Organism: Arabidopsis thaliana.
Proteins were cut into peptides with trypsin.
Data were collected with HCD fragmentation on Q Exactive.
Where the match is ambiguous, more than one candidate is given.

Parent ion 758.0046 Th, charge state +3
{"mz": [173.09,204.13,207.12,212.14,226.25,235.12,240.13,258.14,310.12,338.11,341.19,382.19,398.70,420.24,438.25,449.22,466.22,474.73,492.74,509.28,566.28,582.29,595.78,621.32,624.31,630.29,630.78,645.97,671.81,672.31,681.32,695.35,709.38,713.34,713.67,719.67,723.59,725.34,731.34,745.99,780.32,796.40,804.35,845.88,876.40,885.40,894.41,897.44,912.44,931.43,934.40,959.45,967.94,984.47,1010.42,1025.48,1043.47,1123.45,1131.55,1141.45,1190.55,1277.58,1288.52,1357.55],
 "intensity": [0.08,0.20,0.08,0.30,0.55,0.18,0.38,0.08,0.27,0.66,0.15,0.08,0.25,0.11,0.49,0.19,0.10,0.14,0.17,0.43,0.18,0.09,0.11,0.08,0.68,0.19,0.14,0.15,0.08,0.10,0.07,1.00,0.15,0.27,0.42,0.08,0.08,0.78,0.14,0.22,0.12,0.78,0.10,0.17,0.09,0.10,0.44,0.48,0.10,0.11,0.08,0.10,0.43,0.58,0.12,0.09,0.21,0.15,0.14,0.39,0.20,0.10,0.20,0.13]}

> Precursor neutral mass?
M = (m/z − 1.00728) × 3 = 2270.992 Da.

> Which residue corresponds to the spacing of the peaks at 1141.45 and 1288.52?
The distance between the peaks is 147.07, which fits the residue mass of phenylalanine (F), 147.07.

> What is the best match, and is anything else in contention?
S(ph)GIFPHFGSMFSTTADAPHGK
Estimated probability: 99%

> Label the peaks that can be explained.
173.09 = int TA, 204.13 = y2, 207.12 = int PH-28, 235.12 = int PH, 240.13 = b3-98, 310.12 = a3, 338.11 = b3, 341.19 = y3, 382.19 = int FPH, 398.70 = y8^2, 420.24 = y4-18, 438.25 = y4, 449.22 = y9^2, 492.74 = y10^2, 509.28 = y5, 566.28 = y11^2, 595.78 = b11-98^2, 621.32 = b6-98, 624.31 = y6, 695.35 = y7, 725.34 = p-98^3, 780.32 = b14-18^2, 796.40 = y8, 845.88 = y16^2, 885.40 = y17-18^2, 894.41 = y17^2, 897.44 = y9, 912.44 = b9-98, 967.94 = y18^2, 984.47 = y10, 1010.42 = b9, 1043.47 = b10-98, 1123.45 = b10-18, 1131.55 = y11, 1141.45 = b10, 1190.55 = b11-98, 1277.58 = b12-98, 1288.52 = b11, 1357.55 = b12-18

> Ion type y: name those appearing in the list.
y2, y3, y4, y5, y6, y7, y8, y9, y10, y11, y16, y17 and y18.

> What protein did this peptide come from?
Monosaccharide-sensing protein 1 (MSSP1, Q96290), residues 319 to 339.